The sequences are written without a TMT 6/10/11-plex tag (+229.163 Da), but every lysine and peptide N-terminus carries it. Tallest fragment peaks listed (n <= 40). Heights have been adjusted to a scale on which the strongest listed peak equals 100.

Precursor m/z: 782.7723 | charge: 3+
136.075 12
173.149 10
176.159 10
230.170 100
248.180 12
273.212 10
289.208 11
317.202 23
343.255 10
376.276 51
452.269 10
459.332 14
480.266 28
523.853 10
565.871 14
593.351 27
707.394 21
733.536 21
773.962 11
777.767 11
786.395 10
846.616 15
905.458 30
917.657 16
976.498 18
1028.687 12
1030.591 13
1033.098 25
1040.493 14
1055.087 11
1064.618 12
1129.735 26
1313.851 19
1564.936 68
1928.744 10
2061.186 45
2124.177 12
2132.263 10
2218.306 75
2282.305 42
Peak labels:
  136.08 immonium Y
  230.17 tag ion
  289.21 a1
  317.20 b1
  376.28 y1
  452.27 a2
  459.33 y4^2
  480.27 b2
  523.85 y5^2
  593.35 b3
  707.39 b4
  733.54 y2
  846.62 y3
  905.46 b6-CH4SO
  917.66 y4
  976.50 b7-CH4SO
  1028.69 y5-H2O
  1040.49 b7
  1129.74 y6-CH4SO
  1313.85 y8-CH4SO
Proposed peptide: SYLNM(ox)DAIM(ox)EAIKK (0.99)
Mods: oxidation on M5 and oxidation on M9
Formula: C95[13C]12H179N20[15N]3O30S2
Error: +0.3 ppm
Intensity explained: 53%
Bonds covered: 10 of 13
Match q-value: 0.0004
Residues the ladder does not order: M5-A7, I8-M9

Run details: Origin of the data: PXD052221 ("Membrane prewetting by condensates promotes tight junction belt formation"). Derived from Canis lupus familiaris. Experimental condition: strain: MDCK-II. For digestion, trypsin was used. The instrument was Orbitrap Fusion Lumos.